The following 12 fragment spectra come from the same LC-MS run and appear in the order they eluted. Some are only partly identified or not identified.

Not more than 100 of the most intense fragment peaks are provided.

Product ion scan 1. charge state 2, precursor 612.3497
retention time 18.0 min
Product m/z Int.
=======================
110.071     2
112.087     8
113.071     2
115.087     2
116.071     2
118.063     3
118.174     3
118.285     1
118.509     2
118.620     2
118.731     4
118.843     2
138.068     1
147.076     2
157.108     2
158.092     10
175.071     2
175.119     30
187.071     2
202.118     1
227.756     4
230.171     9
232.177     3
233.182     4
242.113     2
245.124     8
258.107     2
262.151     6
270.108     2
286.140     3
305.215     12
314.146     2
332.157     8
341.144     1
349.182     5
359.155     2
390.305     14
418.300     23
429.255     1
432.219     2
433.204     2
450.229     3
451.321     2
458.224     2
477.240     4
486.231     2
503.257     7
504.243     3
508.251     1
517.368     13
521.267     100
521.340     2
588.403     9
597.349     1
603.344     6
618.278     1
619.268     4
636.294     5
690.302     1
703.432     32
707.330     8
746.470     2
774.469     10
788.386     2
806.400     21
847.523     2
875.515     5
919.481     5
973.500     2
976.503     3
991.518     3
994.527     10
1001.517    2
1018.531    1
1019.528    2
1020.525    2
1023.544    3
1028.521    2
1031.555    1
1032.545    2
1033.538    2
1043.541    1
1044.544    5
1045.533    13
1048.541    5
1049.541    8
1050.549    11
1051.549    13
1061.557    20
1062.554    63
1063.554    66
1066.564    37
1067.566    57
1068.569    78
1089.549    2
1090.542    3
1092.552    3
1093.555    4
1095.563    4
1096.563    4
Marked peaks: 175.119 y1+ +R, 262.151 y2+ +S, 349.182 y3+ +S, 450.229 y4+ +T, 521.267 y5+ +A, 636.294 y6+ +D, 707.330 y7+ +A, 806.400 y8+ +V, 418.300 b1+ +(+304.21)-I, 517.368 b2+ +V, 588.403 b3+ +A, 703.432 b4+ +D, 774.469 b5+ +A, 875.515 b6+ +T, 157.108 y1-H2O+, 158.092 y1-NH3+, 245.124 y2-NH3+, 332.157 y3-NH3+, 432.219 y4-H2O+, 433.204 y4-NH3+, 503.257 y5-H2O+, 504.243 y5-NH3+, 618.278 y6-H2O+, 619.268 y6-NH3+, 690.302 y7-NH3+, 788.386 y8-H2O+, 390.305 a1+, 746.470 a5+, 847.523 a6+, 603.344 precursor-H2O++, 258.107 internal ADA, 286.140 internal VAD, 359.155 internal ADAT, 112.087 imm(R-NH3), 305.215 tag ion
Top hit: (+304.21)-IVADATSSR, probability 0.99
Molecular formula: C45[13C]7H91N13[15N]2O18
Calculated mass: 1222.6842 Da
Explained intensity: 42%
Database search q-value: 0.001
Precursor neutral mass: 1222.685 Da
Cleavage: one end was not made by the enzyme

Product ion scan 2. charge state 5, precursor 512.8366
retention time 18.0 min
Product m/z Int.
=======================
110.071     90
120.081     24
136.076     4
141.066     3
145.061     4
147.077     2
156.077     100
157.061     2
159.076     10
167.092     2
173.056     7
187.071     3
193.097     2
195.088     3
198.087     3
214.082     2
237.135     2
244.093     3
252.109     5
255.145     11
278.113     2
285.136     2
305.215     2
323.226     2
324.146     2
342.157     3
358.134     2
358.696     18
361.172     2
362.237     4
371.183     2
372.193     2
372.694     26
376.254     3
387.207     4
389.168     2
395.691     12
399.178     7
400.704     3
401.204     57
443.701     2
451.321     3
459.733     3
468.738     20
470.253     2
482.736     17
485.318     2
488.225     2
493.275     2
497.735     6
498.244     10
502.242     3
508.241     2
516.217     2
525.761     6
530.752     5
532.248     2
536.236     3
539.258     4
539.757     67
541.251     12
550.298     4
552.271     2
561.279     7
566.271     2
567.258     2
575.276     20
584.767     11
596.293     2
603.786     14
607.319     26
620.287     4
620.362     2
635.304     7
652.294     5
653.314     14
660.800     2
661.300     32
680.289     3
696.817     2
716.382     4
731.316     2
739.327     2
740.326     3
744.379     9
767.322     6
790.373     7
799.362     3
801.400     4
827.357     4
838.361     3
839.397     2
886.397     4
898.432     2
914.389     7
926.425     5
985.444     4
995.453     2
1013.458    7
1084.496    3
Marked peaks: 156.077 y1+ +H, 255.145 y2+ +V, 596.293 y5+ +GHF, 653.314 y6+ +G, 790.373 y7+ +H, 395.691 y7++, 497.735 y9++ +GF, 541.251 y10++ +S, 361.172 y10+++, 584.767 y11++ +S, 620.287 y12++ +A, 362.237 b1+ +(+304.21)-G, 493.275 b2+ +M, 550.298 b3+ +G, 607.319 b4+ +G, 744.379 b5+ +H, 372.694 b5++, 801.400 b6+ +G, 401.204 b6++, 482.736 b7++ +Y, 539.757 b9++ +GG, 575.276 b10++ +A, 603.786 b11++ +G, 661.300 b12++ +D, 696.817 b13++ +A, 237.135 y2-H2O+, 532.248 y10-H2O++, 502.242 b8-H2O++, 530.752 b9-H2O++, 566.271 b10-H2O++, 652.294 b12-H2O++, 716.382 a5+, 141.066 internal AS-H2O, 145.061 internal SG, 159.076 internal AS, 167.092 internal GH-CO, 173.056 internal GD, 187.071 internal DA, 195.088 internal GH, 244.093 internal AGD, 252.109 internal GGH, 278.113 internal GYG, 285.136 internal FH, 342.157 internal GFH, 389.168 internal HGGH, 399.178 internal GFHG, 110.071 imm(H), 120.081 imm(F), 136.076 imm(Y), 305.215 tag ion
Top hit: (+304.21)-GMGGHGYGGAGDASSGFHGGHFVH, probability 0.99
Molecular formula: C105[13C]7H155N33[15N]2O33S
Calculated mass: 2559.1423 Da
Explained intensity: 78%
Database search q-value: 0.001
Precursor neutral mass: 2559.147 Da
Cleavage: one end was not made by the enzyme

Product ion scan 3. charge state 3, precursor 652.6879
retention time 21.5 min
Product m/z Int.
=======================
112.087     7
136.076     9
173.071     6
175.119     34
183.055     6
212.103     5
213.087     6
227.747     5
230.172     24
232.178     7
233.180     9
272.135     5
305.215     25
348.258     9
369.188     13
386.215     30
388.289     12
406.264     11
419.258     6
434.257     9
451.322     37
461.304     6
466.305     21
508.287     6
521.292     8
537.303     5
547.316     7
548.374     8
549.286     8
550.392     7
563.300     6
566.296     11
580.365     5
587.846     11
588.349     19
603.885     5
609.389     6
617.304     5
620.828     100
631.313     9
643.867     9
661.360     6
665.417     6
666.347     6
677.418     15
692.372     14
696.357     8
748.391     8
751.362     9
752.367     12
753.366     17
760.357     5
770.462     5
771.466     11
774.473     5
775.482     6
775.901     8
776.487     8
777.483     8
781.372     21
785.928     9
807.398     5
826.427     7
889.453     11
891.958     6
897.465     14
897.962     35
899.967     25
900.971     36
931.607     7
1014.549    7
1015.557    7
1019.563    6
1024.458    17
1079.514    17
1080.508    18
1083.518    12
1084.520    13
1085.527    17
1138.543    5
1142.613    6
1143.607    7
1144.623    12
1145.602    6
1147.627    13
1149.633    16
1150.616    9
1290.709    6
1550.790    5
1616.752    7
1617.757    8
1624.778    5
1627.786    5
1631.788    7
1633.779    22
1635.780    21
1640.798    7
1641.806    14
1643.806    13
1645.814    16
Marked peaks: 175.119 y1+ +R, 386.215 y3+ +PN, 931.607 y5+ +LK(+304.21), 466.305 y5++, 587.846 y7++ +QD, 406.264 b1+ +(+304.21)-T, 537.303 b2+ +M, 666.347 b3+ +E, 781.372 b4+ +D, 1024.458 b6+ +QD, 272.135 y2-NH3+, 369.188 y3-NH3+, 112.087 imm(R-NH3), 305.215 tag ion, 588.349 y7++ M+1
Top hit: (+304.21)-TMEDQDLK(+304.21)PNR selected as M+1, probability 0.75 / (+304.21)-TMEDQ(+0.98)DLK(+304.21)PNR, probability 0.15
Precursor neutral mass: 1955.042 Da (M+1 peak)

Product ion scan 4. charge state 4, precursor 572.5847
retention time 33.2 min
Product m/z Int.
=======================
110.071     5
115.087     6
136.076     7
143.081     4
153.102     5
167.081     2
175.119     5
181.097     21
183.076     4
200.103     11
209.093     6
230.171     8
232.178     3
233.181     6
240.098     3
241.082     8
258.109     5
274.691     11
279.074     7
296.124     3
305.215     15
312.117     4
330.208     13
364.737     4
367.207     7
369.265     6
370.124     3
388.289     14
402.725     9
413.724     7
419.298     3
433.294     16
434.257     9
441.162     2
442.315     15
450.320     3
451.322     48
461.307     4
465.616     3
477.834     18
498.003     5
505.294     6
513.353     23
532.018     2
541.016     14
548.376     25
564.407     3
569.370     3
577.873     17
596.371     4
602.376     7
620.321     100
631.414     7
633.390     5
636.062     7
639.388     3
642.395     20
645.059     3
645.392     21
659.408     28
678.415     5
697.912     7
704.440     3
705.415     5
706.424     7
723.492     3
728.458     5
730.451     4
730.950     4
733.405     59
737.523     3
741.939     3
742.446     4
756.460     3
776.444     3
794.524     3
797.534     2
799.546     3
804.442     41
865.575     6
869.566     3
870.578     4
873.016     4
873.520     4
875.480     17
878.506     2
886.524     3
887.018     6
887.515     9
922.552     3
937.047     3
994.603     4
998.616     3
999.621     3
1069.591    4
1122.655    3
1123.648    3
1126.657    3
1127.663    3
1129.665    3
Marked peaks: 451.322 y1+ +K(+304.21), 442.315 y2++ +K(+304.21), 477.834 y3++ +A, 513.353 y4++ +A, 577.873 y5++ +E, 642.395 y6++ +E, 706.424 y7++ +Q, 741.939 y8++ +A, 434.257 b1+ +(+304.21)-E, 505.294 b2+ +A, 620.321 b3+ +D, 733.405 b4+ +L, 804.442 b5+ +A, 875.480 b6+ +A, 633.390 y6-H2O++, 697.912 y7-NH3++, 705.415 a4+, 776.444 a5+, 115.087 internal AA-CO, 143.081 internal AA, 200.103 internal AQ, 240.098 internal QE-H2O, 258.109 internal QE, 305.215 tag ion, 742.446 y8++ M+1
Top hit: (+304.21)-EADLAAQEEAAK(+304.21)K(+304.21) selected as M+1, probability 0.99
Molecular formula: C81[13C]21H171N19[15N]6O32
Calculated mass: 2285.3049 Da
Explained intensity: 50%
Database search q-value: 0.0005
Precursor neutral mass: 2286.310 Da (M+1 peak)

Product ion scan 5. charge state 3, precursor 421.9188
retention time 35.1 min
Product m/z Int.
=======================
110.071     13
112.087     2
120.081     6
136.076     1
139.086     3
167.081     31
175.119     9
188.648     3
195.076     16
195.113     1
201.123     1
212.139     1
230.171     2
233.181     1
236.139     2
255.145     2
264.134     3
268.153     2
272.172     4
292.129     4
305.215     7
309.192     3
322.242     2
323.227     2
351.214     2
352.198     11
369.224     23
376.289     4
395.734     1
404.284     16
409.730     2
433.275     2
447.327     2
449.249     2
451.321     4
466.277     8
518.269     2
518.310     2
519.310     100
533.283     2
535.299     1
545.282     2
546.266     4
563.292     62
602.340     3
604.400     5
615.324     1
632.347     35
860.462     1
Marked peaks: 175.119 y1+ +R, 272.172 y2+ +P, 369.224 y3+ +P, 466.277 y4+ +P, 535.299 y5+ +S(-18.01), 268.153 y5++, 632.347 y6+ +P, 860.462 y8+ +DI, 404.284 b1+ +(+304.21)-V, 519.310 b2+ +D, 255.145 y2-NH3+, 351.214 y3-H2O+, 352.198 y3-NH3+, 449.249 y4-NH3+, 518.269 y5-NH3+, 615.324 y6-NH3+, 376.289 a1+, 604.400 a3+, 139.086 internal PS(-18.01)-CO, 167.081 internal PS(-18.01), 195.113 internal PP, 264.134 internal PS(-18.01)P, 112.087 imm(R-NH3), 305.215 tag ion
Top hit: (+304.21)-VDIPS(-18.01)PPPR, probability 0.90
Molecular formula: C52[13C]7H95N13[15N]2O15
Calculated mass: 1262.7308 Da
Explained intensity: 66%
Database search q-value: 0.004
Precursor neutral mass: 1262.735 Da

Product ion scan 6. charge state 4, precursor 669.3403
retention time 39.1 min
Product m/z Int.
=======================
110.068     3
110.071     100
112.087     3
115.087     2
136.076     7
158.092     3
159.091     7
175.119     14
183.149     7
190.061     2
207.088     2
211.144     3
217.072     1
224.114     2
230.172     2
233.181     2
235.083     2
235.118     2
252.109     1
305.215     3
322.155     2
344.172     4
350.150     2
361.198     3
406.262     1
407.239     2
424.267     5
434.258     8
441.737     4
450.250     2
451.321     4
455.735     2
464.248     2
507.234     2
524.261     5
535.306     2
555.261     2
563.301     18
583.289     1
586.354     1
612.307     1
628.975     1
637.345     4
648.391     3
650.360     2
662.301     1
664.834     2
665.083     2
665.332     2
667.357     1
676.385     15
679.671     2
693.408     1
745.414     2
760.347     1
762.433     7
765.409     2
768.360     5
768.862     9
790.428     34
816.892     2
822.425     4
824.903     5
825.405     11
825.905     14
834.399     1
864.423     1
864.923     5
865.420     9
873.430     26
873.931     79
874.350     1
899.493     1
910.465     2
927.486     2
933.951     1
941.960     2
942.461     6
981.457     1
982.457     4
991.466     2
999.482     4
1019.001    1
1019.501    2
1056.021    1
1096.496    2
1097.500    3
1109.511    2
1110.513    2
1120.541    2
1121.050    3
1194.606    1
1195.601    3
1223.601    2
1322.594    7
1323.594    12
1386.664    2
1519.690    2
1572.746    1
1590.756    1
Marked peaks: 175.119 y1+ +R, 361.198 y2+ +W, 524.261 y3+ +Y, 637.345 y4+ +I, 765.409 y5+ +Q, 822.425 y6+ +G, 982.457 y7+ +C(+57.02), 1096.496 y8+ +N, 1322.594 y10+ +PE, 768.360 y12++ +GR, 824.903 y13++ +L, 873.430 y14++ +P, 941.960 y15++ +H, 434.258 b1+ +(+304.21)-E, 563.301 b2+ +E, 676.385 b3+ +L, 790.428 b4+ +N, 927.486 b5+ +H, 464.248 b5++, 158.092 y1-NH3+, 344.172 y2-NH3+, 507.234 y3-NH3+, 864.423 y14-H2O++, 864.923 y14-NH3++, 910.465 b5-NH3+, 455.735 b5-NH3++, 667.357 b9-NH3++, 406.262 a1+, 535.306 a2+, 648.391 a3+, 762.433 a4+, 899.493 a5+, 183.149 internal PL-CO, 211.144 internal PL, 224.114 internal NH-CO, 235.118 internal HP, 252.109 internal NH, 322.155 internal YW-CO, 350.150 internal YW, 424.267 internal PLGR, 650.360 internal PLGRPE, 110.071 imm(H), 112.087 imm(R-NH3), 136.076 imm(Y), 159.091 imm(W), 305.215 tag ion, 768.862 y12++ M+1, 825.405 y13++ M+1, 825.905 y13++ M+2, 865.420 y14-NH3++ M+1, 873.931 y14++ M+1, 942.461 y15++ M+1, 1097.500 y8+ M+1, 1323.594 y10+ M+1
Top hit: (+304.21)-EELNHPLGRPENC(+57.02)GQIYWR selected as M+2, probability 0.98
Molecular formula: C111[13C]7H179N33[15N]2O34S
Calculated mass: 2671.3250 Da
Explained intensity: 85%
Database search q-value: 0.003
Precursor neutral mass: 2673.332 Da (M+2 peak)

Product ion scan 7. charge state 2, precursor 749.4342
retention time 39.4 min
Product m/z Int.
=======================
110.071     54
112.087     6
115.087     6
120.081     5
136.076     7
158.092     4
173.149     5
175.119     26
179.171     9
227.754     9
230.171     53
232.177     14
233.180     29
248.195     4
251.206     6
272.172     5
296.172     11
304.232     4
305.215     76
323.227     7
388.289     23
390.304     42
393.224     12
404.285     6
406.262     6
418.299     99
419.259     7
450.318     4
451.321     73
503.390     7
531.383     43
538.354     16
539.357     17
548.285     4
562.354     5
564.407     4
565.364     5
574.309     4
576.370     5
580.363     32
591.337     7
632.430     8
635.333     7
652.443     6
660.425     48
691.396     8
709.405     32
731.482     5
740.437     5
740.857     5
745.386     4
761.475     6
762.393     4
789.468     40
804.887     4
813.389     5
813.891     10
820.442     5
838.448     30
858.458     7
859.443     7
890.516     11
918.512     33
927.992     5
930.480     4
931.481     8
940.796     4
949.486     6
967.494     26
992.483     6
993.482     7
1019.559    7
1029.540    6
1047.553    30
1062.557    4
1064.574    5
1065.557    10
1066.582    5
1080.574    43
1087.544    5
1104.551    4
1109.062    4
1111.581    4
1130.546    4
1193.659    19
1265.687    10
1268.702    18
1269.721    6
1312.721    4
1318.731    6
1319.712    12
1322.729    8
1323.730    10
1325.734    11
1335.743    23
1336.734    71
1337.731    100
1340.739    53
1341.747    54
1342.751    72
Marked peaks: 451.321 y1+ +K(+304.21), 580.363 y2+ +E, 709.405 y3+ +E, 838.448 y4+ +E, 967.494 y5+ +E, 1080.574 y6+ +L, 418.299 b1+ +(+304.21)-L, 531.383 b2+ +L, 660.425 b3+ +E, 789.468 b4+ +E, 918.512 b5+ +E, 1047.553 b6+ +E, 562.354 y2-H2O+, 691.396 y3-H2O+, 820.442 y4-H2O+, 949.486 y5-H2O+, 1062.557 y6-H2O+, 1029.540 b6-H2O+, 390.304 a1+, 503.390 a2+, 632.430 a3+, 761.475 a4+, 890.516 a5+, 1019.559 a6+, 740.437 precursor-H2O++, 305.215 tag ion
Top hit: (+304.21)-LLEEEEK(+304.21), probability 0.99
Molecular formula: C54[13C]14H114N10[15N]4O22
Calculated mass: 1496.8583 Da
Explained intensity: 42%
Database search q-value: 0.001
Precursor neutral mass: 1496.854 Da

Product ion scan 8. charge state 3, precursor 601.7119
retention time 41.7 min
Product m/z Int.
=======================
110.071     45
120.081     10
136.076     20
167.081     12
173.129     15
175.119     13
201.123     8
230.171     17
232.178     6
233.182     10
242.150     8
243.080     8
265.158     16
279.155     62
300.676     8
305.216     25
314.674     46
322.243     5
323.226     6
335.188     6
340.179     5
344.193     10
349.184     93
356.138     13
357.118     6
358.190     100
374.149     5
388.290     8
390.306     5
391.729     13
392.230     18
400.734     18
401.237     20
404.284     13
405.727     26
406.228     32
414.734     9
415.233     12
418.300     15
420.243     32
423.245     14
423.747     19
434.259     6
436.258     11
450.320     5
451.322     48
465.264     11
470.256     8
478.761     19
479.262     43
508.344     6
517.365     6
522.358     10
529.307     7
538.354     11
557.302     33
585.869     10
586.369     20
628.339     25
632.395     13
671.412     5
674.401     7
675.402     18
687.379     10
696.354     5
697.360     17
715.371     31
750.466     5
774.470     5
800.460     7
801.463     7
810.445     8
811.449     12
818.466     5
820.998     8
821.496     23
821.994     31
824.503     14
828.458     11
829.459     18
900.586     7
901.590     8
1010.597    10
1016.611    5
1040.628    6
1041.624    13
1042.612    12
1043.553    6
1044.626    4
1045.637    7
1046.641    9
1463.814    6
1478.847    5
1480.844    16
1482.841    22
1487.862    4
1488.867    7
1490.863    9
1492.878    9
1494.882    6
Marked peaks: 451.322 y1+ +K(+304.21), 522.358 y2+ +A, 900.586 y6+, 585.869 y8++ +NR, 418.300 b1+ +(+304.21)-L, 517.365 b2+ +V, 632.395 b3+ +D, 390.306 a1+, 305.216 tag ion, 586.369 y8++ M+1, 901.590 y6+ M+1
Top hit: (+304.21)-LVDNRPPALAK(+304.21) selected as M+1, probability 0.70
Precursor neutral mass: 1802.114 Da (M+1 peak)

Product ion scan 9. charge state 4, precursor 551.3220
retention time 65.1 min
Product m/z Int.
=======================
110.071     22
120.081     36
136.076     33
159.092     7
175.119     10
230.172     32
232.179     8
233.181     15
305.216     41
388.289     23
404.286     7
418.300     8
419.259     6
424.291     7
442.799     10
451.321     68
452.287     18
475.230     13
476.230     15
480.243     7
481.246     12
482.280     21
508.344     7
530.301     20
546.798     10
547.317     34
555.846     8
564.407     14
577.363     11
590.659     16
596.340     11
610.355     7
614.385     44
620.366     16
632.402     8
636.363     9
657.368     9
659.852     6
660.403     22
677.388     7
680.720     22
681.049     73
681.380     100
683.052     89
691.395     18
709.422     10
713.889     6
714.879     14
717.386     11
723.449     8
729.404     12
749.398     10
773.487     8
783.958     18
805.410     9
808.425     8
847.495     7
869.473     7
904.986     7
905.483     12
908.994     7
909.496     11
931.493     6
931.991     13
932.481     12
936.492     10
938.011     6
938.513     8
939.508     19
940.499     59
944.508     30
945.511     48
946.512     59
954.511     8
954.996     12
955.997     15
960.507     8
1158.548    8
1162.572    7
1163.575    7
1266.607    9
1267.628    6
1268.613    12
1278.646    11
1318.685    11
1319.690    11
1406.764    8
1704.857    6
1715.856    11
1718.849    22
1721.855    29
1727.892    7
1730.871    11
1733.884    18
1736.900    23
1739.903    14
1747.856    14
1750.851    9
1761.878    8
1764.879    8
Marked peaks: 451.321 y1+ +K(+304.21), 614.385 y2+ +Y, 482.280 y5++ +LVD(+21.98), 546.798 y6++ +E, 1318.685 y8+ +PE, 659.852 y8++, 452.287 b1+ +(+304.21)-F, 442.799 b2++ +K(+304.21), 555.846 b4++ +PE, 620.366 b5++ +E, 946.512 y5-NH3+, 424.291 a1+, 120.081 imm(F), 136.076 imm(Y), 305.216 tag ion, 1319.690 y8+ M+1
Top hit: (+304.21)-FK(+304.21)PEELVDYK(+304.21) with a sodium ion in place of a proton (+21.982 Da) (unlocalised), probability 0.90
Precursor neutral mass: 2201.259 Da

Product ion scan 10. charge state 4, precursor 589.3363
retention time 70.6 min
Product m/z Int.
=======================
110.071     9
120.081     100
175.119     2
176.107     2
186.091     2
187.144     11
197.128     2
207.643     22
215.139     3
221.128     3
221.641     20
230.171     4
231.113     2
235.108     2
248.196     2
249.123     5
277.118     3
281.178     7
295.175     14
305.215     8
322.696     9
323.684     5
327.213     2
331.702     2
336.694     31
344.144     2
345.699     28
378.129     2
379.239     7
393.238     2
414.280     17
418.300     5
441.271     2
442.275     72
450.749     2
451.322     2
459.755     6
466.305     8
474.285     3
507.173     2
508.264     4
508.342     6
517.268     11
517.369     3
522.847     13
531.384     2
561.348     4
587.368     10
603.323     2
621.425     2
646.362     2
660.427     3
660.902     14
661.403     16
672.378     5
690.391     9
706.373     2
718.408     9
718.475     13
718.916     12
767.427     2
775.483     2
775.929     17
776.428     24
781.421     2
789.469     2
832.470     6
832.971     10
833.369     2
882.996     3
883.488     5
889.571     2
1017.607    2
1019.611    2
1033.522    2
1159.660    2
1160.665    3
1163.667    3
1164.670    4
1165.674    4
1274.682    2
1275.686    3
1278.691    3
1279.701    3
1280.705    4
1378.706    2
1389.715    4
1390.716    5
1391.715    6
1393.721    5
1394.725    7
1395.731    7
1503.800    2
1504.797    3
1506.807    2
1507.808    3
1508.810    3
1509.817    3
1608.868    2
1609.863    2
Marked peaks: 451.322 y1+ +K(+304.21), 508.342 y2+ +G, 621.425 y3+ +L, 718.475 y4+ +P, 466.305 y6++ +GR, 522.847 y7++ +I, 587.368 y8++ +E, 660.902 y9++ +F, 718.408 y10++ +D, 775.929 y11++ +D, 832.470 y12++ +I, 882.996 y13++ +T, 442.275 b1+ +(+304.21)-H, 221.641 b1++, 295.175 b2++ +F, 690.391 b3+ +T, 345.699 b3++, 459.755 b5++ +ID, 1033.522 b6+ +D, 517.268 b6++, 672.378 b3-H2O+, 336.694 b3-H2O++, 393.238 b4-H2O++, 450.749 b5-H2O++, 508.264 b6-H2O++, 414.280 a1+, 561.348 a2+, 187.144 internal TI-CO, 197.128 internal TI-H2O, 215.139 internal TI, 221.128 internal FT-CO, 231.113 internal FT-H2O, 249.123 internal FT, 277.118 internal FE, 327.213 internal IGR, 344.144 internal IDD, 378.129 internal DDF, 507.173 internal DDFE, 110.071 imm(H), 120.081 imm(F), 305.215 tag ion, 661.403 y9++ M+1, 718.916 y10++ M+1, 776.428 y11++ M+1, 832.971 y12++ M+1
Top hit: (+304.21)-HFTIDDFEIGRPLGK(+304.21) selected as M+1, probability 0.99
Molecular formula: C96[13C]14H171N23[15N]4O29
Calculated mass: 2352.3087 Da
Explained intensity: 74%
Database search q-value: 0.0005
Precursor neutral mass: 2353.316 Da (M+1 peak)

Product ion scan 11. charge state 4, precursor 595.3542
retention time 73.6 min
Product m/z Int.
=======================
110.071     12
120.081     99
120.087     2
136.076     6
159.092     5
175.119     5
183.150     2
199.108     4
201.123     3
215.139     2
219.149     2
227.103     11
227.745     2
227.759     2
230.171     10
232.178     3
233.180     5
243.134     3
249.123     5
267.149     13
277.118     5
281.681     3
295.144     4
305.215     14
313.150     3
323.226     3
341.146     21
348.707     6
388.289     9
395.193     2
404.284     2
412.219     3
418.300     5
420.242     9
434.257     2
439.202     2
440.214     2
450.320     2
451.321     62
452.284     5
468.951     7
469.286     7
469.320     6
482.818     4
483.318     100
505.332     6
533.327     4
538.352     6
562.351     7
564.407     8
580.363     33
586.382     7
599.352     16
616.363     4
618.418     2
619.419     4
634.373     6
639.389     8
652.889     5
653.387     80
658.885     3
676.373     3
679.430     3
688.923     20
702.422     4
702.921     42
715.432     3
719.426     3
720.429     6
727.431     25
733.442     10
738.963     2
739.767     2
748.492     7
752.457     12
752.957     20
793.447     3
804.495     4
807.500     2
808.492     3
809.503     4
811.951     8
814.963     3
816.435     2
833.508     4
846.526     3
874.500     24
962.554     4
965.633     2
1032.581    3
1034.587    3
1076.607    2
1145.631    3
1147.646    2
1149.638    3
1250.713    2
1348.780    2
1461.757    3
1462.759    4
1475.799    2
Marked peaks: 451.321 y1+ +K(+304.21), 580.363 y2+ +E, 727.431 y3+ +F, 874.500 y4+ +F, 420.242 b1+ +(+304.21)-D, 533.327 b2+ +L, 965.633 b3+ +K(+304.21), 483.318 b3++, 653.387 b6++ +PEN, 702.921 b7++ +V, 752.457 b8++ +V, 562.351 y2-H2O+, 281.681 y2-H2O++, 505.332 a2+, 199.108 internal PE-CO, 227.103 internal PE, 249.123 internal FE-CO, 267.149 internal FF-CO, 277.118 internal FE, 295.144 internal FF, 341.146 internal PEN, 440.214 internal PENV, 120.081 imm(F), 305.215 tag ion, 752.957 b8++ M+1
Top hit: (+304.21)-DLK(+304.21)PENVVFFEK(+304.21) selected as M+1, probability 0.99
Molecular formula: C93[13C]21H180N18[15N]6O29
Calculated mass: 2376.3875 Da
Explained intensity: 64%
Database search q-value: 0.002
Precursor neutral mass: 2377.388 Da (M+1 peak)

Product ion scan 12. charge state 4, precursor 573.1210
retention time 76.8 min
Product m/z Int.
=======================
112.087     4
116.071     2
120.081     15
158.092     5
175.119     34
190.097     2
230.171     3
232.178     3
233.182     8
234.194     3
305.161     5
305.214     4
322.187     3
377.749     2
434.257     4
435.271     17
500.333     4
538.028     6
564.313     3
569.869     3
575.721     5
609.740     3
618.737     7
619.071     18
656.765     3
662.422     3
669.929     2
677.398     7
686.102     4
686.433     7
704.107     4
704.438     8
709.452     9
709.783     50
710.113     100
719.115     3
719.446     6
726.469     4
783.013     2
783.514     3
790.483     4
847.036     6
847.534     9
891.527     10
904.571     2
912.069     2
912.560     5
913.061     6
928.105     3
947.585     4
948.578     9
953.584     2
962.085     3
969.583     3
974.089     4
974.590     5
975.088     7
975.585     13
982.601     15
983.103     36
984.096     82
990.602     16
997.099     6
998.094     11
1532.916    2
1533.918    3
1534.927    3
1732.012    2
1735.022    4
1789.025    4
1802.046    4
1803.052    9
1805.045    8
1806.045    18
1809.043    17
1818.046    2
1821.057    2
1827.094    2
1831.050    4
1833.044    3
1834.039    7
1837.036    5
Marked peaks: 175.119 y1+ +R, 322.187 y2+ +F, 435.271 y3+ +L, 564.313 y4+ +E, 677.398 y5+ +L, 790.483 y6+ +I, 891.527 y7+ +T, 990.602 y8+ +V, 928.105 y10++ +K(+304.21)K(+304.21), 619.071 y10+++, 434.257 b1+ +(+304.21)-E, 500.333 b5+++, 538.028 b6+++ +I, 575.721 b7+++ +L, 618.737 b8+++ +E, 158.092 y1-NH3+, 305.161 y2-NH3+, 112.087 imm(R-NH3), 120.081 imm(F), 305.214 tag ion
Top hit: (+304.21)-EK(+304.21)K(+304.21)VTILELFR selected as M+1, probability 0.99
Molecular formula: C88[13C]21H185N19[15N]6O26
Calculated mass: 2287.4449 Da
Explained intensity: 24%
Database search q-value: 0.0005
Precursor neutral mass: 2288.455 Da (M+1 peak)

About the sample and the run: The material is from Homo sapiens. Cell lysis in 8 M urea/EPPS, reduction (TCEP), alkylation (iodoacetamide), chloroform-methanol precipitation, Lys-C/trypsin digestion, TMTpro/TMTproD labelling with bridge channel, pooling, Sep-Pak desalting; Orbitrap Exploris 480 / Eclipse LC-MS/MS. Experimental condition: material: cells. Protease used: trypsin. The method of fragmentation was HCD.